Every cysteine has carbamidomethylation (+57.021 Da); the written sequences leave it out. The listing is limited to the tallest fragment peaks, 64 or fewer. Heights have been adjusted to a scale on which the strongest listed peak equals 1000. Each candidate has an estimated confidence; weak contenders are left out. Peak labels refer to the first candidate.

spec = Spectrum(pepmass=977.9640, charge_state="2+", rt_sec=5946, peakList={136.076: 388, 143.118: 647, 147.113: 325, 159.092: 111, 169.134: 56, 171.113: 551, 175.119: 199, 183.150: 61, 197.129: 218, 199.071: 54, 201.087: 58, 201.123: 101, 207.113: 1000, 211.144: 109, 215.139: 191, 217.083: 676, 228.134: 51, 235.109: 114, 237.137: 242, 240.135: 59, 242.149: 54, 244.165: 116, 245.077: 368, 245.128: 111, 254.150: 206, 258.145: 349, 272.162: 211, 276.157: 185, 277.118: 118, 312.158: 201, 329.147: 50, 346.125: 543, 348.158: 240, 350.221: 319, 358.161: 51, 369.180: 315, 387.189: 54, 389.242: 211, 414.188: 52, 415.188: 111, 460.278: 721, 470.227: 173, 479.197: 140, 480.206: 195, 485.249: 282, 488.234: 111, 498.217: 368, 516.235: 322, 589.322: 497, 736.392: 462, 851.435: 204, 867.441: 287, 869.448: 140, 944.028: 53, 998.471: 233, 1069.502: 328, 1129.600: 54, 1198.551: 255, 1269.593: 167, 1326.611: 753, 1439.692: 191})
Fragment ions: 147.113 -> y1 +K | 276.157 -> y2 +E | 389.242 -> y3 +L | 460.278 -> y4 +A | 589.322 -> y5 +E | 736.392 -> y6 +F | 867.441 -> y7 +M | 998.471 -> y8 +M | 1069.502 -> y9 +A | 1198.551 -> y10 +E | 1269.593 -> y11 +A | 1326.611 -> y12 +G | 1439.692 -> y13 +L | 171.113 -> b2 +GL | 272.162 -> b3 +T | 387.189 -> b4 +D | 516.235 -> b5 +E | 258.145 -> y2-H2O | 254.150 -> b3-H2O | 369.180 -> b4-H2O | 498.217 -> b5-H2O | 143.118 -> a2 | 244.165 -> a3 | 488.234 -> a5 | 197.129 -> LT-H2O internal | 199.071 -> TD-H2O internal | 201.087 -> AE internal | 215.139 -> LT internal | 217.083 -> TD internal | 242.149 -> LGA internal | 245.077 -> DE internal | 277.118 -> FE internal | 329.147 -> GAEA internal | 346.125 -> TDE internal | 348.158 -> FEA internal | 358.161 -> DEL internal | 479.197 -> MFEA internal
Best hit: GLTDELGAEAMMFEALEK (firm)
Modified residues: none; Formula: C84H135N19O30S2; Precursor mass error: +3.6 ppm; Explained intensity: 71%; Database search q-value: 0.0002; Measured neutral mass: 1953.913 Da; Stretches of unproven order: G1-L2

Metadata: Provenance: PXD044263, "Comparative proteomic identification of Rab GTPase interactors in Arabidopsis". organism=Arabidopsis thaliana. Recorded for this sample: strain: Col-0; material: roots; treatment: naphthyl acetic acid; dose: 5 µM; time: 3 days after treatment (17 days growth); medium: 0.3x Murashige and Skoog, 1% sucrose, liquid; extract: anti-GFP co-immunoprecipitation of crosslinked microsomes. The enzyme used for digestion was trypsin. The instrument used was Q Exactive.